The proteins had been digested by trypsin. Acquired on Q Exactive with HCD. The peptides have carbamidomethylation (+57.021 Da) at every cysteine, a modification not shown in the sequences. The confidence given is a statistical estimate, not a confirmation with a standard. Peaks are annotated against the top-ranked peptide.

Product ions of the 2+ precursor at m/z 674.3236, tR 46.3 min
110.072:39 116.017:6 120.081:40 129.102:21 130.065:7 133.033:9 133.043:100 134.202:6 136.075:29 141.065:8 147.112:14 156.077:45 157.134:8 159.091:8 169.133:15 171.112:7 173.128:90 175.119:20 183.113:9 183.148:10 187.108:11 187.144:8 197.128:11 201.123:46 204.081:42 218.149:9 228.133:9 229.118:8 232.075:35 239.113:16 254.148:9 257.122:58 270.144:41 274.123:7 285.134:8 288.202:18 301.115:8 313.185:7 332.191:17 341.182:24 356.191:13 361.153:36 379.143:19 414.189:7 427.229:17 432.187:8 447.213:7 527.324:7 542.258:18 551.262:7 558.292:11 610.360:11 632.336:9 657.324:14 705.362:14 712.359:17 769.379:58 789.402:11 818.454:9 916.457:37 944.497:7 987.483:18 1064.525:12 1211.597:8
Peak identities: 156.077: y1+ +H, 257.122: y2+ +T, 356.191: y3+ +V, 427.229: y4+ +A, 542.258: y5+ +D, 712.359: y7+ +GL, 769.379: y8+ +G, 916.457: y9+ +F, 987.483: y10+ +A, 201.123: b2+ +SL, 361.153: b3+ +C, 432.187: b4+ +A, 239.113: y2-H2O+, 183.113: b2-H2O+, 173.128: a2+, 171.112: GL internal, 204.081: CA-CO internal, 228.133: GGL internal, 229.118: LD internal, 232.075: CA internal, 274.123: LC internal, 379.143: CAF internal, 110.072: Imm-H, 120.081: Imm-F, 133.043: Imm-C(cam)
Best candidate: SLCAFGGLDAVTH
Posterior probability: 0.99
Next best: none
Mass error: +2.8 ppm
Matched intensity: 63%
Backbone bonds with an ion: 10 of 12
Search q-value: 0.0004
Precursor neutral mass: 1346.633 Da
Specificity: one end was not made by the enzyme
Residues whose order the peaks leave open: S1-L2, G7-L8